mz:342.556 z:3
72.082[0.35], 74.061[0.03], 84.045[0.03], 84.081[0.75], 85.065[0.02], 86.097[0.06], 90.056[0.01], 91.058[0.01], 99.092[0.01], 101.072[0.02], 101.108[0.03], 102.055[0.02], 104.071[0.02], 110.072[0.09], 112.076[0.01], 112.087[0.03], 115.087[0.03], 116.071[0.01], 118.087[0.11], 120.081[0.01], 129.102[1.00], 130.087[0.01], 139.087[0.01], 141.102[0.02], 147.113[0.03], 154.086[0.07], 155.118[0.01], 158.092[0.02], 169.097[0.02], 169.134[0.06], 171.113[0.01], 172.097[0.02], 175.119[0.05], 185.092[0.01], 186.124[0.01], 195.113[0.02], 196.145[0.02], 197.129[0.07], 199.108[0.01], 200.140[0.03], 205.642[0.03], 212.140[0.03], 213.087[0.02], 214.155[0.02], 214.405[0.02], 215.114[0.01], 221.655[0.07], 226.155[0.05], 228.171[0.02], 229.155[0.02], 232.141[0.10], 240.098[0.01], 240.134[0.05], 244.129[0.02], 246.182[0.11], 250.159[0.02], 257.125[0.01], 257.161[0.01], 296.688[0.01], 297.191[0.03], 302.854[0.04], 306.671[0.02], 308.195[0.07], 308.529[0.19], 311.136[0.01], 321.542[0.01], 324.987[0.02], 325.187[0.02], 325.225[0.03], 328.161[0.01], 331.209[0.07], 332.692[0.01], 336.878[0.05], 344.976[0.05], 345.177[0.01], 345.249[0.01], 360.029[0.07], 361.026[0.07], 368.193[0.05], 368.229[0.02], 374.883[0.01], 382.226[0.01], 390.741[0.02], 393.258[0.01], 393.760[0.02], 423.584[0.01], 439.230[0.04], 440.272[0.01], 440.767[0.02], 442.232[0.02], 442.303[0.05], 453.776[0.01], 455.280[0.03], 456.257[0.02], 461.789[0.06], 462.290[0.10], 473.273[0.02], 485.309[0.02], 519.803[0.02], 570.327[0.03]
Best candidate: KQQAKPVKV
Reliability: 0.99
Lower-ranked matches: none close
Modifications: none
Formula: C46H84N14O12
Calculated mass: 1024.6393 Da
Intensity explained: 37%
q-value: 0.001
Protein match: Hepatoma-derived growth factor-related protein 2 (HDGFL2, Q7Z4V5)
Location: 439-447
Order not fixed by the main ion series: K1-Q2, Q3-A4
Fragment ions:
72.08	imm. V
84.05	imm. Q-NH3
84.08	imm. K-NH3
101.07	imm. Q
101.11	a1
118.09	y1
221.66	y4^2
228.17	y2-H2O
229.16	y2-NH3
240.13	b2-NH3
246.18	y2
257.16	b2
297.19	int. AKP
325.23	int. KPV
328.16	int. QQA
332.69	b6-NH3^2
336.88	precursor-NH3^3
345.25	y3
368.19	b3-NH3
382.23	b7-NH3^2
390.74	b7^2
439.23	b4-NH3
440.77	y8-NH3^2
442.30	y4
456.26	b4

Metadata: The material is from Homo sapiens. The study examines how knocking out single genes of the HLA class I antigen processing and presentation machinery (B2M, TAP1, TAP2, TAPBP, IRF2, PDIA3, ERAP1, GANAB, SPPL3, CANX, CALR) in isogenic HAP1 cells changes the presented immunopeptidome compared with wild type cells. Three biological replicates per clone were immunoprecipitated for HLA-I peptides and measured by DDA and DIA, alongside shotgun proteomics. Sample conditions: strain: HAP1; material: cultured cells; extract: HLA class I immunopeptides (W6/32 immunoprecipitation). The experiment did not involve protease digestion of the sample. Data were collected with HCD fragmentation on Q Exactive HF.